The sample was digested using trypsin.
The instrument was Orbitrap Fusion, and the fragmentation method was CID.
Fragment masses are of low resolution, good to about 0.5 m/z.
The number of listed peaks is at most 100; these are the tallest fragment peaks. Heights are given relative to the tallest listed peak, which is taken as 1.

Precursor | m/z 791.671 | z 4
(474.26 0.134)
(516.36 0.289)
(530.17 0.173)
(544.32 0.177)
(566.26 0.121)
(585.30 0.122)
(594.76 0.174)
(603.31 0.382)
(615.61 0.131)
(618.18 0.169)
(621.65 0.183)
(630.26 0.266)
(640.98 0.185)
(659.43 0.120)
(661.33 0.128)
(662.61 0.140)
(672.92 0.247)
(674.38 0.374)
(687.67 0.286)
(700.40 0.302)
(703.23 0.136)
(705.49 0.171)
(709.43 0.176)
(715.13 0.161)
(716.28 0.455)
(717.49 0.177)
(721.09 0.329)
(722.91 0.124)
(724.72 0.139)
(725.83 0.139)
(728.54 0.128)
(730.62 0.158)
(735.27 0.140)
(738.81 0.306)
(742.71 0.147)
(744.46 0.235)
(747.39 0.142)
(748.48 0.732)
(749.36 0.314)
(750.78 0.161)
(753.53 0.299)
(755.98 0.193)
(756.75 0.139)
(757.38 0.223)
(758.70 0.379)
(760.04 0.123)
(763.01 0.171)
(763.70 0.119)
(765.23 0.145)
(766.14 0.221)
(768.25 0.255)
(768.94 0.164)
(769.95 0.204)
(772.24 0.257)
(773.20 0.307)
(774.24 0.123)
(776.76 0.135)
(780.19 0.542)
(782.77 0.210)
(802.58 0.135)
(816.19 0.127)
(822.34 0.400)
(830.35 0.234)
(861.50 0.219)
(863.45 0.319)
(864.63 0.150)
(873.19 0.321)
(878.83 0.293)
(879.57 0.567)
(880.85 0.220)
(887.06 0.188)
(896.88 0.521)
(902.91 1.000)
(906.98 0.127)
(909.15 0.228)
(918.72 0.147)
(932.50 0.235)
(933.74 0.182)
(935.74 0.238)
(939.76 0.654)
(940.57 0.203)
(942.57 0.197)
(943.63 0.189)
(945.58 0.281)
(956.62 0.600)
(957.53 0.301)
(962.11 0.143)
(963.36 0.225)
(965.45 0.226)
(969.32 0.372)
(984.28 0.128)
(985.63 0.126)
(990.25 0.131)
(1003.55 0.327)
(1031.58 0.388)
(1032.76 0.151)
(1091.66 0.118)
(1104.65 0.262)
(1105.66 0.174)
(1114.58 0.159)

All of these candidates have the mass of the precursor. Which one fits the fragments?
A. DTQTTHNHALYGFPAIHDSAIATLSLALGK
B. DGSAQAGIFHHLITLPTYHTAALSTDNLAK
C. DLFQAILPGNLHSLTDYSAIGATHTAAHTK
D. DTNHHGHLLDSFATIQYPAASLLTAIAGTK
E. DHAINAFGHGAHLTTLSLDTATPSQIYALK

Answer: B

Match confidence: 99%
Annotated peaks: 530.17 (b6), 661.33 (y6), 674.38 (b13++), 700.40 (b8), 748.48 (y7), 749.36 (y7 M+1), 822.34 (y22+++), 861.50 (y8), 902.91 (y25+++), 909.15 (y17++), 932.50 (y9), 962.11 (b18++), 1003.55 (y10), 1104.65 (y11), 1105.66 (y11 M+1)